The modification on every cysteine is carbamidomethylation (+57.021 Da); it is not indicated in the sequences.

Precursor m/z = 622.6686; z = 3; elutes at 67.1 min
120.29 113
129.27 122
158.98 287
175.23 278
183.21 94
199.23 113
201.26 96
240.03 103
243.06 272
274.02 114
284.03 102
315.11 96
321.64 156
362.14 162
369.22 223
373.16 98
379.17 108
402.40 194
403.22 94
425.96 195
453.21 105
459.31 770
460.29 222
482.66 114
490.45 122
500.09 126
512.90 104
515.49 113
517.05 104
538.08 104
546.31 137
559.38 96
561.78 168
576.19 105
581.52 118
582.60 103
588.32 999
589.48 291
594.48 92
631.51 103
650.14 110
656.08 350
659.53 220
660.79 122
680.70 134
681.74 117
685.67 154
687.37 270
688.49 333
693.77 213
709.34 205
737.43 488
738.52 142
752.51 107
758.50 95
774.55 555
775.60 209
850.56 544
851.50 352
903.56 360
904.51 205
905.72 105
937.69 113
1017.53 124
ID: AVHAGPGFLLESVEGGAVR 0.99
PTMs: none
Calculated mass: 1864.9795 Da
Explained intensity: 51%
Species: Methylorubrum extorquens
Neutral mass: 1864.984 Da
Order not shown by the fragments: A1-F8, G16-V18
Assigned peaks: y1 (175.23), y4 (402.40), y5 (459.31), y6 (588.32), y7 (687.37), y8 (774.55), y9 (903.56), b8 (737.43), b9 (850.56), b9++ (425.96), b10++ (482.66), b12-H2O++ (581.52), b16-H2O++ (752.51), imm F (120.29), y5 M+1 (460.29), y6 M+1 (589.48), b8 M+1 (738.52), y8 M+1 (775.60), b9 M+1 (851.50), y9 M+1 (904.51)

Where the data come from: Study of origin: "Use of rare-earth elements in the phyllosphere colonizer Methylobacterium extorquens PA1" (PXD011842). organism=Methylorubrum extorquens PA1. Sample conditions: strain: PA1; material: bacterial cells. Proteolysis: trypsin. Fragmentation by HCD; spectra measured on Orbitrap Fusion. Fragment m/z values are accurate only to about 0.5.